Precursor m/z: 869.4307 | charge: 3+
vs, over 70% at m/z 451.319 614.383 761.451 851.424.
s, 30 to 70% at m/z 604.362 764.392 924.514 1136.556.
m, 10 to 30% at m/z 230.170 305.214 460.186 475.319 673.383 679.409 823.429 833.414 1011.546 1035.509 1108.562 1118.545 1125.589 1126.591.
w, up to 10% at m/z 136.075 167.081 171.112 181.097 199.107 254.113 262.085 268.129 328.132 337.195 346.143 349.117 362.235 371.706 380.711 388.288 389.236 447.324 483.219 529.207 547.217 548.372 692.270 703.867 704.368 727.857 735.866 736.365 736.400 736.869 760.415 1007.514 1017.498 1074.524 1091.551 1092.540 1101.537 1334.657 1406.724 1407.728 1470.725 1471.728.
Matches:
* [TMTpro]-GLEC[Carbamidomethyl]SPSTPTM[Oxidation]NSYFYK[TMTpro]	99%
Modifications: a TMTpro tag on the N-terminus, carbamidomethylation on C4, oxidation on M11 and a TMTpro tag on K17; Chemical formula: C103[13C]14H178N22[15N]4O36S2; Precursor mass error: +0.5 ppm; Matched intensity: 86%; Backbone bonds with an ion: 14 of 16; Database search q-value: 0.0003; Protein match: Protein VAC14 homolog (VAC14, Q08AM6); Residues: 513-529; Stretches of unproven order: P6-S7, P9-T10
Labelled peaks: 451.319 -> y1, 614.383 -> y2, 761.451 -> y3, 924.514 -> y4, 1011.546 -> y5, 1125.589 -> y6, 1470.725 -> y9, 735.866 -> y9++, 362.235 -> b1, 475.319 -> b2, 604.362 -> b3, 764.392 -> b4, 851.424 -> b5, 1035.509 -> b7, 1136.556 -> b8, 1334.657 -> b10, 1108.562 -> y6-NH3, 1406.724 -> y9-CH4SO, 703.867 -> y9-CH4SO++, 833.414 -> b5-H2O, 1017.498 -> b7-H2O, 1118.545 -> b8-H2O, 447.324 -> a2, 736.400 -> a4, 823.429 -> a5, 1007.514 -> a7, 171.112 -> internal TP-CO, 181.097 -> internal TP-H2O, 199.107 -> internal TP, 262.085 -> internal M[Oxidation]N, 328.132 -> internal PTM[Oxidation]-H2O, 346.143 -> internal PTM[Oxidation], 349.117 -> internal M[Oxidation]NS, 460.186 -> internal PTM[Oxidation]N, 547.217 -> internal PTM[Oxidation]NS, 136.075 -> imm Y, 305.214 -> whole tag, 704.368 -> y9-CH4SO++ M+1, 736.365 -> y9++ M+1, 736.869 -> y9++ M+2, 1126.591 -> y6 M+1, 1407.728 -> y9-CH4SO M+1, 1471.728 -> y9 M+1

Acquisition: The biological source of the sample is Homo sapiens. Experimental condition: strain: GSC456; material: glioblastoma stem cells; health: glioblastoma; fraction: 04. Proteolytic enzyme: trypsin. Spectra from Orbitrap Fusion Lumos, fragmentation method HCD.